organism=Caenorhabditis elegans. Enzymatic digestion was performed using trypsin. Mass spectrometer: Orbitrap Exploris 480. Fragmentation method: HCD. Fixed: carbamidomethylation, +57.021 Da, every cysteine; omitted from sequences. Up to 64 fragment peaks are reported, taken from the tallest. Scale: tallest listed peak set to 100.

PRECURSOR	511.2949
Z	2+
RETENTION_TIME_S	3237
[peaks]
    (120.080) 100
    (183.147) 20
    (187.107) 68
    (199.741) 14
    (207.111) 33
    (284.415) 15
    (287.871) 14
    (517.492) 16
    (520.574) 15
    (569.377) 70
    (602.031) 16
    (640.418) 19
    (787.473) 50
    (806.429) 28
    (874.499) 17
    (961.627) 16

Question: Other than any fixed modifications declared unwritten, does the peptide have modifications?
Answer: None to report.

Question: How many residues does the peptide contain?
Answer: 9 residues.

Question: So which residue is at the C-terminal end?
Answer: R (arginine).

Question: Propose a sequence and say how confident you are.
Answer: FSFAPLALR (prob. 0.99)

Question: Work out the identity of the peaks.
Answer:
120.080,immonium F
207.111,a2
569.377,y5
640.418,y6
787.473,y7
874.499,y8

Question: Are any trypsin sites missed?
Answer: No.

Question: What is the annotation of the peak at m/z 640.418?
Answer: The peak at m/z 640.418 is y6: the last 6 residues (APLALR), charge 1+.

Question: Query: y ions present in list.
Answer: y5, y6, y7 and y8.

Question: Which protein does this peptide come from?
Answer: TOG domain-containing protein (CELE_F54A3.2, Q9N4J7), residues 372 to 380.